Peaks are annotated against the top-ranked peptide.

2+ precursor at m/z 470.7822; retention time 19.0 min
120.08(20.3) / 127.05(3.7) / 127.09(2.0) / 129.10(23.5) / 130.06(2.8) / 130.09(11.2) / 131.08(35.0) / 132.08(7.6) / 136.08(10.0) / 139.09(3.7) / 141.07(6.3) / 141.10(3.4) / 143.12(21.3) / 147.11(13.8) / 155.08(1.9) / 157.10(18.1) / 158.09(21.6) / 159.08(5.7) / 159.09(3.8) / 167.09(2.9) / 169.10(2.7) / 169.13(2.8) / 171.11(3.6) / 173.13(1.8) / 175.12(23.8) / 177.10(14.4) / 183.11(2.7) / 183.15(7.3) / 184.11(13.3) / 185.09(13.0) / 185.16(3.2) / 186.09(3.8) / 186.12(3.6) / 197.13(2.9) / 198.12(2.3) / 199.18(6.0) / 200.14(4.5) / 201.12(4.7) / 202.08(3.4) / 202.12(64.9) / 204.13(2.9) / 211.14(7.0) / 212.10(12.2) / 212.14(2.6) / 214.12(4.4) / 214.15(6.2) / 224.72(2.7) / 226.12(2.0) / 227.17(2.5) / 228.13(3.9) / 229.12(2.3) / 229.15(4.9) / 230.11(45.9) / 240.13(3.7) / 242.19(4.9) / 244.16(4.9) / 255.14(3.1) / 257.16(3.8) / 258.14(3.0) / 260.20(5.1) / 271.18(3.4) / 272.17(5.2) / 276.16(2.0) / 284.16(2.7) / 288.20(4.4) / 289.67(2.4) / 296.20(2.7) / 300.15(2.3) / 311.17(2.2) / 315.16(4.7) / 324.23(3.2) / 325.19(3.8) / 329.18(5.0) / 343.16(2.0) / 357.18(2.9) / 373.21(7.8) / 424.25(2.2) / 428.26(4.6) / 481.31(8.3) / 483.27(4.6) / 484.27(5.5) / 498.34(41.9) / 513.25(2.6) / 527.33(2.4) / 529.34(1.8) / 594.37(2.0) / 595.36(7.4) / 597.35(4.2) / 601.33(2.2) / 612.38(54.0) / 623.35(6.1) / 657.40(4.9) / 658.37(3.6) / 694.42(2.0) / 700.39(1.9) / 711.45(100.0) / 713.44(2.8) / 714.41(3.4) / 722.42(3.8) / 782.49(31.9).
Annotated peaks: 131.08 [a(1)]; 143.12 [int. AV-CO]; 158.09 [y(1)-NH3]; 159.08 [b(1)]; 171.11 [int. AV]; 175.12 [y(1)]; 183.15 [int. PL-CO]; 186.12 [int. VN-CO]; 199.18 [int. LL-CO]; 202.12 [a(2)]; 211.14 [int. PL]; 212.10 [b(2)-H2O]; 214.12 [int. VN]; 227.17 [int. LL]; 230.11 [b(2)]; 271.18 [y(2)-NH3]; 288.20 [y(2)]; 311.17 [b(3)-H2O]; 324.23 [int. PLL]; 325.19 [int. NPL]; 329.18 [b(3)]; 424.25 [int. VNPL]; 481.31 [y(4)-NH3]; 498.34 [y(4)]; 595.36 [y(5)-NH3]; 612.38 [y(5)]; 694.42 [y(6)-NH3]; 711.45 [y(6)]; 782.49 [y(7)]
Leading candidate: [Carbamidomethyl]-TAVNPLLR (fairly confident)
PTMs: carbamidomethylation on the N-terminus
Calculated monoisotopic mass: 939.5502 Da
Error: -0.3 ppm
Share of listed intensity explained: 60%
Backbone bonds with an ion: 6 of 7
Protein: Photosystem I reaction center subunit XI, chloroplastic (PSAL, Q9SUI4)
Location: 96-103
Residues the ladder does not order: P5-L6

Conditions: Sample source (organism): Arabidopsis thaliana. Experimental condition: material: anthers; time: flower stage 12-15; extract: immunoprecipitate. Digestion of the proteins employed trypsin. Instrument: LTQ, HCD.